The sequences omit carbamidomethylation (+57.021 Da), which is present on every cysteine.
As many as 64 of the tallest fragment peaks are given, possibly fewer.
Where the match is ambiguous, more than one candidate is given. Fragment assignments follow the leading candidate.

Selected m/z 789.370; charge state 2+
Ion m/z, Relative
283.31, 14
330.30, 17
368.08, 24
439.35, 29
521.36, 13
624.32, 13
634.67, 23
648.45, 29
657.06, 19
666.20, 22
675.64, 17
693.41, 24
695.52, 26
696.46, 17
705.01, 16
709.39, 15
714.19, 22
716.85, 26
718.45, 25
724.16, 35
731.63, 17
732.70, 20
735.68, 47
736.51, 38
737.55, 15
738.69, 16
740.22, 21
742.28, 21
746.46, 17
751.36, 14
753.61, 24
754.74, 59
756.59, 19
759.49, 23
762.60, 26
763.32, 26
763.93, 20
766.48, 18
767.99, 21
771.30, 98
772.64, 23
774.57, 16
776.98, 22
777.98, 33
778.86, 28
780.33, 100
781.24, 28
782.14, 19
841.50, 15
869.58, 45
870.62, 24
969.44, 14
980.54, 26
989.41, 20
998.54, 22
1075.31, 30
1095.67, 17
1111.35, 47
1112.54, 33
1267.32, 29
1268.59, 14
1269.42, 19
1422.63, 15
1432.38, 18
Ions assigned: y6 624.32, y7 +A 695.52, y9 +SS 869.58, y11 +NQ 1111.35, y13 +GV 1267.32, b3 +YFG 368.08, b6 +VNQ 709.39, b12-H2O 1269.42, precursor-H2O++ 780.33, y9 isotope 870.62, y11 isotope 1112.54
Proposed sequence: YFGVNQSSAEFGSGK [0.99]
Modified residues: none
Elemental formula: C70H100N18O24
Monoisotopic mass: 1576.7158 Da
Intensity explained: 23%
Cleavages seen: 6 of 14
Residues whose order the peaks leave open: Y1-F2, N5-Q6, E10-K15

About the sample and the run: The sample is from Serendipita vermifera MAFF 305830. Digestion of the proteins employed trypsin. Low-resolution MS/MS; allow 0.5 m/z on fragment masses.